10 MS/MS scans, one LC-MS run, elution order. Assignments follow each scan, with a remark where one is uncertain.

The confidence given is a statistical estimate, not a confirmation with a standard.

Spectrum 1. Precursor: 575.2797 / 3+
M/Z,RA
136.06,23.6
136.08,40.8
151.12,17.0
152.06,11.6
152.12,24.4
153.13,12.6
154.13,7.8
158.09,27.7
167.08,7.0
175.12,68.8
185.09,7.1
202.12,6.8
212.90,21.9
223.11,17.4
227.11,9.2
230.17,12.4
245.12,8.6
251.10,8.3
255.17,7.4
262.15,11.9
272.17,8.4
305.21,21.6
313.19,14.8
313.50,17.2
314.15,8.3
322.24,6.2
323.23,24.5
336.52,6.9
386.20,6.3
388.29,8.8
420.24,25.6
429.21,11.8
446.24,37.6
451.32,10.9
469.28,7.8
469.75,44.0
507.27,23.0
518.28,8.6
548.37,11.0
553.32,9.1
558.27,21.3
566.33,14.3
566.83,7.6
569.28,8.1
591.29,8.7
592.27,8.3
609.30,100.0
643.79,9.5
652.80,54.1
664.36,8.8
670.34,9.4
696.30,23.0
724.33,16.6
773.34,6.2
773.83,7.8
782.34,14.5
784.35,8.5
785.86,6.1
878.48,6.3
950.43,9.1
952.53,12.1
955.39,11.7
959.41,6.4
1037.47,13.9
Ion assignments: 136.08 [imm(Y)], 158.09 [y_1-NH3], 167.08 [PS-H2O internal], 175.12 [y_1], 185.09 [PS internal], 223.11 [SY-CO internal], 245.12 [y_2-NH3], 251.10 [SY internal], 262.15 [y_2], 305.21 [tag ion], 420.24 [b_1], 429.21 [y_4-NH3], 446.24 [y_4], 507.27 [b_2], 558.27 [b_7++], 569.28 [parent-H2O+++], 591.29 [y_5-H2O], 592.27 [y_5-NH3], 609.30 [y_5], 643.79 [y_11-H2O++], 652.80 [y_11++], 670.34 [b_3], 724.33 [y_6], 950.43 [y_8-NH3], 1037.47 [y_9-NH3]
Sequences that fit:
#1 (+304.21)-DSYSSRDYPSSR 99%
Modified residues: a TMTpro tag on the N-terminus
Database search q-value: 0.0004

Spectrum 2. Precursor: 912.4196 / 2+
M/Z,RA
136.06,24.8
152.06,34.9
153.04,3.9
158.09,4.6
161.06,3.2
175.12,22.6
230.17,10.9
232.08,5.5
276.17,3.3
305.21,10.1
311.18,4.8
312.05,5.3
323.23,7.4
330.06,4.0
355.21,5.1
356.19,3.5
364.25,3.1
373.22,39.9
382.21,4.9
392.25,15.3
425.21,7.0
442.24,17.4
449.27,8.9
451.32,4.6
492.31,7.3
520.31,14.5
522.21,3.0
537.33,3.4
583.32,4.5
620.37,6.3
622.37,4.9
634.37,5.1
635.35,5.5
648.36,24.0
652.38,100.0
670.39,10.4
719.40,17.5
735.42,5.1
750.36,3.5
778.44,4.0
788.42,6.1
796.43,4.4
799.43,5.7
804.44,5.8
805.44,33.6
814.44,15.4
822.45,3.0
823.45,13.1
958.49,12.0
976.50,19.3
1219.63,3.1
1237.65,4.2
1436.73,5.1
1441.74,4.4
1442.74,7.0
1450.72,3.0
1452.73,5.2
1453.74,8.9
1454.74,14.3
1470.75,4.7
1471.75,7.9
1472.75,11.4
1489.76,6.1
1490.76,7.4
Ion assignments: 158.09 [y_1-NH3], 175.12 [y_1], 276.17 [y_2], 305.21 [tag ion], 355.21 [y_3-H2O], 356.19 [y_3-NH3], 364.25 [a_1], 373.22 [y_3], 392.25 [b_1], 442.24 [y_4-H3PO4], 449.27 [b_2], 492.31 [a_3], 520.31 [b_3], 522.21 [y_4-H2O], 620.37 [a_4], 648.36 [b_4], 652.38 [y_6-H3PO4], 719.40 [b_5], 750.36 [y_6], 788.42 [b_6-H2O], 976.50 [b_8-H3PO4]
Sequences that fit:
#1 (+304.21)-SGAQASST(+79.97)PLS(+79.97)PTR 60%
#2 (+304.21)-SGAQAS(+79.97)STPLS(+79.97)PTR 25%
#3 (+304.21)-SGAQASS(+79.97)TPLS(+79.97)PTR 10%
Too few site-determining ions to place the modification firmly.

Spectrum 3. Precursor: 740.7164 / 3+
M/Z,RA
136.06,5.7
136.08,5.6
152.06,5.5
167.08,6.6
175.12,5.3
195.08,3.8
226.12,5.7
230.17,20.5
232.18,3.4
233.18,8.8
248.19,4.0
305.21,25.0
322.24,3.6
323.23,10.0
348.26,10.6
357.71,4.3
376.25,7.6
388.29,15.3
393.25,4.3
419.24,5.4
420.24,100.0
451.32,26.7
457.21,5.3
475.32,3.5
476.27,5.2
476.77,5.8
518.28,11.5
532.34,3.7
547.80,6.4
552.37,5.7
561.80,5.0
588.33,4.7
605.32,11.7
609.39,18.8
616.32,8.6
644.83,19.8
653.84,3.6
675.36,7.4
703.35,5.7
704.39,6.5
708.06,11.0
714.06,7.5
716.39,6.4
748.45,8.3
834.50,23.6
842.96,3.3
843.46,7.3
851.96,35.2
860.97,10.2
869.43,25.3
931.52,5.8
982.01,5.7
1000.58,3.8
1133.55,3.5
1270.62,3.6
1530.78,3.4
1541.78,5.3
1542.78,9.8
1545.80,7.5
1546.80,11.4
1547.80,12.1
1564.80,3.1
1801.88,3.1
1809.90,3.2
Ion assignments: 136.08 [imm(Y)], 226.12 [PQ internal], 305.21 [tag ion], 420.24 [b_1], 451.32 [y_1], 518.28 [b_7++], 552.37 [y_2], 561.80 [b_8++], 588.33 [b_3], 609.39 [y_3], 616.32 [PAGAYR internal], 644.83 [b_10-H3PO4++], 708.06 [parent-H3PO4+++], 716.39 [b_5], 834.50 [y_5], 851.96 [y_14-H3PO4++], 1000.58 [y_7-H3PO4]
Sequences that fit:
#1 (+304.21)-DPAGAYRSPS(+79.97)PQGTK(+304.21) 95%
Modified residues: a TMTpro tag on the N-terminus, phosphorylation on S10 and a TMTpro tag on K15
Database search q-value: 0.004

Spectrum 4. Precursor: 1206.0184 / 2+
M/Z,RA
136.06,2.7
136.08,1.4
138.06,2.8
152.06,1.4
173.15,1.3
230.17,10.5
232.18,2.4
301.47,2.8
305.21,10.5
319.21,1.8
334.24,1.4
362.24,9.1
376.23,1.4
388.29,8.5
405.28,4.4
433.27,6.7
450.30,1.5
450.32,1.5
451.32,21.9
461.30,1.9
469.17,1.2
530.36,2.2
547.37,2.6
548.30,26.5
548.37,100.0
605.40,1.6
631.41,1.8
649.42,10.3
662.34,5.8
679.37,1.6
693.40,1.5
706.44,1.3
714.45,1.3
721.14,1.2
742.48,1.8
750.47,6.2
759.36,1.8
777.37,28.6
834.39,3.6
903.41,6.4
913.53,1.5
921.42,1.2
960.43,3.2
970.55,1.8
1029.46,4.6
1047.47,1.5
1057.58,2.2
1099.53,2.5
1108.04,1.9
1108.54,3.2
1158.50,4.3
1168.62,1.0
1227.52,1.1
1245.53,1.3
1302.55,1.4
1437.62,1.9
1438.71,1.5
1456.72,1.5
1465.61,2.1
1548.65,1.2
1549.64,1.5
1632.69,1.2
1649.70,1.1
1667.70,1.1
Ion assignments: 136.08 [imm(Y)], 305.21 [tag ion], 334.24 [a_1], 362.24 [b_1], 405.28 [a_2], 433.27 [b_2], 451.32 [y_1], 530.36 [y_2-H2O], 548.30 [b_3], 548.37 [y_2], 631.41 [y_3-H2O], 649.42 [y_3], 662.34 [b_4], 750.47 [y_4], 759.36 [b_5-H2O], 777.37 [b_5], 834.39 [b_6], 903.41 [b_7-H2O], 913.53 [y_5], 921.42 [b_7], 960.43 [b_8-H2O], 970.55 [y_6], 1047.47 [b_9-H3PO4], 1168.62 [y_8-H3PO4]
Sequences that fit:
#1 (+304.21)-GADNDGSGS(+79.97)ES(+79.97)GYTTPK(+304.21) 65%
#2 (+304.21)-GADNDGS(+79.97)GS(+79.97)ESGYTTPK(+304.21) 20%
#3 (+304.21)-GADNDGS(+79.97)GSES(+79.97)GYTTPK(+304.21) 15%
Too few site-determining ions to place the modification firmly.

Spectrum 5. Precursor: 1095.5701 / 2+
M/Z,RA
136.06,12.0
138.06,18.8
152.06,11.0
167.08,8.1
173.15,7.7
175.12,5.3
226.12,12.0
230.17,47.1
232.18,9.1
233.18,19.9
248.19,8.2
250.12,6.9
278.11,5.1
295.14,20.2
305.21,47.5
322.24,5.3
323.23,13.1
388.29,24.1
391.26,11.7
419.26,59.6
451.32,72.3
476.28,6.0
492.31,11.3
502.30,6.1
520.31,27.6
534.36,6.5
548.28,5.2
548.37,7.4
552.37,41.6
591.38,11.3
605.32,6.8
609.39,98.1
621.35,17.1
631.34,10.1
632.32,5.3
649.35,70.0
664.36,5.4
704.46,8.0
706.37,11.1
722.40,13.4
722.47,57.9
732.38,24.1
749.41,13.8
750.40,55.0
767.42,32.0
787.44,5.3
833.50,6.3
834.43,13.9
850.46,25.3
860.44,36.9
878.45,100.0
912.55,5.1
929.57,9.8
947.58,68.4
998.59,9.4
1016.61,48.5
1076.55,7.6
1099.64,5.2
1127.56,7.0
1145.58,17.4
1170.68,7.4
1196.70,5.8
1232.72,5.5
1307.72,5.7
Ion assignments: 226.12 [QP internal], 305.21 [tag ion], 391.26 [a_1], 419.26 [b_1], 451.32 [y_1], 492.31 [a_2], 502.30 [b_2-H2O], 520.31 [b_2], 534.36 [y_2-H2O], 552.37 [y_2], 591.38 [y_3-H2O], 609.39 [y_3], 621.35 [a_3], 631.34 [b_3-H2O], 632.32 [b_3-NH3], 649.35 [b_3], 704.46 [y_4-H2O], 722.40 [a_4], 722.47 [y_4], 732.38 [b_4-H2O], 750.40 [b_4], 833.50 [y_5-NH3], 850.46 [a_5], 860.44 [b_5-H2O], 878.45 [b_5], 929.57 [y_6-H2O], 947.58 [y_6], 1016.61 [y_7-H3PO4], 1076.55 [b_7], 1145.58 [b_8-H3PO4]
Sequences that fit:
#1 (+304.21)-NTETQPTS(+79.97)PQLGTK(+304.21) 98%
Modified residues: a TMTpro tag on the N-terminus, phosphorylation on S8 and a TMTpro tag on K14
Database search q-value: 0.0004

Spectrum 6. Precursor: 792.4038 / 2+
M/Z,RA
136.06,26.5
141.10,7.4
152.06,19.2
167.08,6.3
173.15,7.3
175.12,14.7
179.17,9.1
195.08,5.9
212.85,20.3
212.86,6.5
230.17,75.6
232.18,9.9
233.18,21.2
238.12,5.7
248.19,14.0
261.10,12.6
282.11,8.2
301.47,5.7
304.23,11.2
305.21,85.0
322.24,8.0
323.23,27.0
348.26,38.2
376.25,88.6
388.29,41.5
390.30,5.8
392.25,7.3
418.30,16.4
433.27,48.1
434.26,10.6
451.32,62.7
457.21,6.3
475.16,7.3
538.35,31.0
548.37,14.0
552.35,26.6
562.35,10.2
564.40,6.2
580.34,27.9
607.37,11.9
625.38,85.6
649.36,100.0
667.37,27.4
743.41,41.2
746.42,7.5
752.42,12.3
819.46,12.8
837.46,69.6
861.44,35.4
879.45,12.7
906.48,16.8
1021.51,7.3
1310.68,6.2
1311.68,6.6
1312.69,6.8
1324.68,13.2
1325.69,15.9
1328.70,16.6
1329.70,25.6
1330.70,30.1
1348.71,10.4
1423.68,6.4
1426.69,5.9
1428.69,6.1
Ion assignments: 305.21 [tag ion], 348.26 [a_1], 376.25 [b_1], 433.27 [b_2], 451.32 [y_1], 538.35 [y_2], 552.35 [a_3], 580.34 [b_3], 607.37 [y_3-H2O], 625.38 [y_3], 649.36 [b_4-H3PO4], 743.41 [parent-H3PO4++], 746.42 [b_5-H3PO4], 819.46 [y_5-H2O], 837.46 [y_5], 861.44 [b_6-H3PO4], 906.48 [y_6-H3PO4]
Sequences that fit:
#1 (+304.21)-AGFS(+79.97)PDSSK(+304.21) 99%
Modified residues: a TMTpro tag on the N-terminus, phosphorylation on S4 and a TMTpro tag on K9

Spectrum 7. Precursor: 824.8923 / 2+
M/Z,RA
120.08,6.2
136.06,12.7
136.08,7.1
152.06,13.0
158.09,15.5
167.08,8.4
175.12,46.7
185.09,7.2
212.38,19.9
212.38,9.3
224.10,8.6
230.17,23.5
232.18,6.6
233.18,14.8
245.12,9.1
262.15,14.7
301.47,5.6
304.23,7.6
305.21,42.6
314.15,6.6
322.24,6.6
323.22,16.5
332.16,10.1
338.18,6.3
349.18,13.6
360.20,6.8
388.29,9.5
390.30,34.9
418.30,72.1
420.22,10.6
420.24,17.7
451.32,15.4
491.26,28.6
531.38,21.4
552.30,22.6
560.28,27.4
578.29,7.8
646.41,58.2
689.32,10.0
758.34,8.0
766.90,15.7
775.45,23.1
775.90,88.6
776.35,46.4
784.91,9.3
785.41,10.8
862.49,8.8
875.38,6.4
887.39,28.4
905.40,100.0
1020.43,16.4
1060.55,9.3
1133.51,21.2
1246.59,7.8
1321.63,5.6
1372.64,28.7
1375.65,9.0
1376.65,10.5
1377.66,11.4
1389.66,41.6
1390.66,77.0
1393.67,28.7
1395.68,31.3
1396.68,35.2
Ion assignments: 158.09 [y_1-NH3], 175.12 [y_1], 245.12 [y_2-NH3], 262.15 [y_2], 305.21 [tag ion], 332.16 [y_3-NH3], 349.18 [y_3], 390.30 [a_1], 418.30 [b_1], 420.22 [y_4], 491.26 [y_5], 531.38 [b_2], 560.28 [y_6-H3PO4], 646.41 [b_3], 689.32 [y_7-H3PO4], 775.45 [b_4], 775.90 [parent-H3PO4++], 776.35 [y_8-H3PO4], 862.49 [b_5], 905.40 [y_9-H3PO4], 1020.43 [y_10-H3PO4], 1060.55 [b_7-H3PO4], 1133.51 [y_11-H3PO4]
Sequences that fit:
#1 (+304.21)-LLDESES(+79.97)AASSR 98%
Modified residues: a TMTpro tag on the N-terminus and phosphorylation on S7

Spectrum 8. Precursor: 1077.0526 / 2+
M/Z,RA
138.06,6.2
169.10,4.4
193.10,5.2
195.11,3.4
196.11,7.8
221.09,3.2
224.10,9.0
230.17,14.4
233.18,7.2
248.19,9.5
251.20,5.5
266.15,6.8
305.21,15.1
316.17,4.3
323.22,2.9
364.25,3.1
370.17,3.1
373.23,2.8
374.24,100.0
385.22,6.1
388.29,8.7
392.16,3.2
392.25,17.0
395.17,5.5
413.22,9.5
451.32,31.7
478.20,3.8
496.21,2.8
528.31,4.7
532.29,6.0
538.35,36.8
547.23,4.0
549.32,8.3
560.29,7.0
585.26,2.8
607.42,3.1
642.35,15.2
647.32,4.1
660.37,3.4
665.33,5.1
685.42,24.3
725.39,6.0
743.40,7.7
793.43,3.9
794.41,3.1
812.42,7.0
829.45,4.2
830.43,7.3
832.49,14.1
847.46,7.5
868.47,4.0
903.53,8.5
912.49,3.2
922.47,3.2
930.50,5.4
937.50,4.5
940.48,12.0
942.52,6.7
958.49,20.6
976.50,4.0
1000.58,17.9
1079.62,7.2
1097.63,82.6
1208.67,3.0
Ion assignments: 169.10 [PA internal], 195.11 [PP internal], 266.15 [PPA internal], 305.21 [tag ion], 316.17 [PAF internal], 370.17 [PGNT internal], 413.22 [PPAF internal], 451.32 [y_1], 528.31 [b_3-H3PO4], 538.35 [y_2], 549.32 [y_7++], 560.29 [PPAFF internal], 585.26 [PGNTSQ internal], 642.35 [b_4-H3PO4], 647.32 [PPAFFS internal], 685.42 [y_3], 743.40 [b_5-H3PO4], 830.43 [b_6-H3PO4], 832.49 [y_4], 903.53 [y_5], 958.49 [b_7-H3PO4], 1000.58 [y_6], 1079.62 [y_7-H2O], 1097.63 [y_7], 1208.67 [y_8-NH3]
Sequences that fit:
#1 (+304.21)-S(+79.97)PGNTSQPPAFFSK(+304.21) 85%
#2 (+304.21)-SPGNT(+79.97)SQPPAFFSK(+304.21) 10%
#3 (+304.21)-SPGNTS(+79.97)QPPAFFSK(+304.21) 5%
Too few site-determining ions to place the modification firmly.
Modified residues: a TMTpro tag on the N-terminus, phosphorylation on S1 and a TMTpro tag on K14

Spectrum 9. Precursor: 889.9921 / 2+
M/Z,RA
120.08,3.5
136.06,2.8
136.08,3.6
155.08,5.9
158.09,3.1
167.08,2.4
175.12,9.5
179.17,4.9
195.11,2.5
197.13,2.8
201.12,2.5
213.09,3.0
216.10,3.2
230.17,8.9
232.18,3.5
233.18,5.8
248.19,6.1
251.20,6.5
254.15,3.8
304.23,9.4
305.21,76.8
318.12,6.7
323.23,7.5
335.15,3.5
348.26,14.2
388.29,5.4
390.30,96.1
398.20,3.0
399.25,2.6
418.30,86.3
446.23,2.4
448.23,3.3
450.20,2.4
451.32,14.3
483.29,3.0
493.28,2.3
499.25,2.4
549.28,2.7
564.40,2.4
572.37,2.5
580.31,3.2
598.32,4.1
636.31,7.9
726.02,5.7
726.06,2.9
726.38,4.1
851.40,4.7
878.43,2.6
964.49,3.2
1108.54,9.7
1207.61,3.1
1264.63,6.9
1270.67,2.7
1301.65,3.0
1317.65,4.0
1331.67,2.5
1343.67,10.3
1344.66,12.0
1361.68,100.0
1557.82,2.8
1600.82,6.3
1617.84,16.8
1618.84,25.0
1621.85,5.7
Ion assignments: 155.08 [PG internal], 158.09 [y_1-NH3], 175.12 [y_1], 201.12 [SL internal], 216.10 [SQ internal], 254.15 [PGV internal], 305.21 [tag ion], 318.12 [y_2-NH3], 335.15 [y_2], 390.30 [a_1], 398.20 [PGVGS internal], 418.30 [b_1], 448.23 [y_3], 549.28 [y_4], 572.37 [b_3], 636.31 [y_5], 851.40 [y_7], 964.49 [y_8], 1108.54 [y_10], 1207.61 [y_11], 1264.63 [y_12], 1343.67 [y_13-H2O], 1344.66 [y_13-NH3], 1361.68 [y_13]
Sequences that fit:
#1 (+304.21)-IPGVGSLSQSTIC(+57.02)R 99%
Modified residues: a TMTpro tag on the N-terminus and carbamidomethylation on C13
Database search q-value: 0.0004

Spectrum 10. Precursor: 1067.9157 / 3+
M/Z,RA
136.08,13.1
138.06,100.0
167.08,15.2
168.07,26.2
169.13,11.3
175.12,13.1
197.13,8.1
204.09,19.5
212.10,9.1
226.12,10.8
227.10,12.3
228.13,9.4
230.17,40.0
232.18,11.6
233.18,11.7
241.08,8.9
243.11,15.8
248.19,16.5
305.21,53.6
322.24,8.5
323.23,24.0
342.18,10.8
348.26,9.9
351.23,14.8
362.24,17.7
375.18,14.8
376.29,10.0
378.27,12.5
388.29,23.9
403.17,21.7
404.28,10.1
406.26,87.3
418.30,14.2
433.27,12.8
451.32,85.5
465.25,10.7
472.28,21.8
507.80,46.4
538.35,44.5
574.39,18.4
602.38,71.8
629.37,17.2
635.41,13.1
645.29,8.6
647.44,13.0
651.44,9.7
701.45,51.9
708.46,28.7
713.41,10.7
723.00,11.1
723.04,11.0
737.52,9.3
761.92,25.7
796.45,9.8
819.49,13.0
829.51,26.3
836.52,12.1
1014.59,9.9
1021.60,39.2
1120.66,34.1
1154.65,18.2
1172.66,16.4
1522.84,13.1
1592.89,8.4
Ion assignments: 169.13 [PV-CO internal], 197.13 [PV internal], 226.12 [QP internal], 228.13 [VQ internal], 243.11 [QN internal], 305.21 [tag ion], 342.18 [VQN internal], 378.27 [a_1], 406.26 [b_1], 451.32 [y_1], 538.35 [y_2], 574.39 [a_3], 602.38 [b_3], 629.37 [y_9++], 651.44 [y_3], 701.45 [b_4], 708.46 [y_4], 713.41 [y_11++], 796.45 [y_13-H3PO4++], 819.49 [y_5-NH3], 829.51 [b_5], 836.52 [y_5], 1014.59 [b_7], 1021.60 [y_7], 1120.66 [y_8], 1154.65 [b_9-H2O], 1172.66 [b_9], 1592.89 [b_13-NH3]
Sequences that fit:
#1 (+304.21)-TPVVQNAASIVQPS(+79.97)PAHVGQQGLSK(+304.21) 98%
Modified residues: a TMTpro tag on the N-terminus, phosphorylation on S14 and a TMTpro tag on K25
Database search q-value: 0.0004

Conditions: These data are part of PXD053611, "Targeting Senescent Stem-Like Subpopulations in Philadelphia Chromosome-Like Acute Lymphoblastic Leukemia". Derived from Mus musculus. Sample conditions: run type: fraction series; material: leukemia cells from xenograft; health: CRLF2-rearranged Ph-like B-cell acute lymphoblastic leukemia; treatment: ruxolitinib in vivo; extract: TiO2 phosphopeptide enrichment; mixed channels: ruxolitinib 0, 3, 7, 28, 56 days in two xenograft models; fraction: 13. Cleavage enzyme: trypsin. The instrument was Q Exactive HF, and the fragmentation method was HCD.